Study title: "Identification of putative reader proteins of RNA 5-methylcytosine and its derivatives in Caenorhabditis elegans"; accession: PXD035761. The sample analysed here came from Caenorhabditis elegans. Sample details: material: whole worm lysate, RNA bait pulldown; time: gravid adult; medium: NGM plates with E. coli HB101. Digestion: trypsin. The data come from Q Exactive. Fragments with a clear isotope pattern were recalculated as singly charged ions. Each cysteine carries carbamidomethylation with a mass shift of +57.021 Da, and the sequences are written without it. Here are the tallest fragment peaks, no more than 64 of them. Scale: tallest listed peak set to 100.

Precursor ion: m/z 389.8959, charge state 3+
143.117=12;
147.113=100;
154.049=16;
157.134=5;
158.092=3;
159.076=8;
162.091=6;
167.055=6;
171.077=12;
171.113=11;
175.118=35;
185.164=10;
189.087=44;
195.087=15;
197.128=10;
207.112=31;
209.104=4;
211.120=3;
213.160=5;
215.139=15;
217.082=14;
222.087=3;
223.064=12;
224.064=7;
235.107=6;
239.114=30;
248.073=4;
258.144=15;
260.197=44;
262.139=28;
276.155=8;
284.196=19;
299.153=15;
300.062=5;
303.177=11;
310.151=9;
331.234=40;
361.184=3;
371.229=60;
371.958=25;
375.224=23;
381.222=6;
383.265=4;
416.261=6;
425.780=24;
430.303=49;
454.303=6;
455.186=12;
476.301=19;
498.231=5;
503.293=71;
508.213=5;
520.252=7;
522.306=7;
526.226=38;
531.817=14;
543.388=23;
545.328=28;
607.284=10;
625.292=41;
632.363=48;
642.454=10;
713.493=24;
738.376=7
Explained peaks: y(1) +K 147.113, y(2) +L 260.197, y(3) +A 331.234, y(4) +V 430.303, y(5) +I 543.388, y(6) +V 642.454, y(7) +A 713.493, y(8) 2+ +H 425.780, y(9) 2+ +T 476.301, b(2) +SE 217.082, b(4) +TH 455.186, b(5) +A 526.226, b(6) +V 625.292, b(7) +I 738.376, y(10)-H2O 2+ 531.817, b(5)-H2O 508.213, b(6)-H2O 607.284, a(2) 189.087, a(5) 498.231, internal-AV-CO 143.117, internal-AV 171.113, internal-VI-CO 185.164, internal-HA 209.104, internal-TH-CO 211.120, internal-VI 213.160, internal-TH 239.114, internal-AVI 284.196, internal-THA 310.151, internal-AVIV 383.265
Candidate: SETHAVIVALK
Confidence: 99%
Mods: none
Chemical formula: C52H90N14O16
Precursor mass error: -0.0 ppm
Intensity explained: 53%
Backbone bonds with an ion: 9 of 10
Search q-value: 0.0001
Protein: Proteasome subunit alpha type-1 (pas-6, O44156)
Neutral mass: 1166.666 Da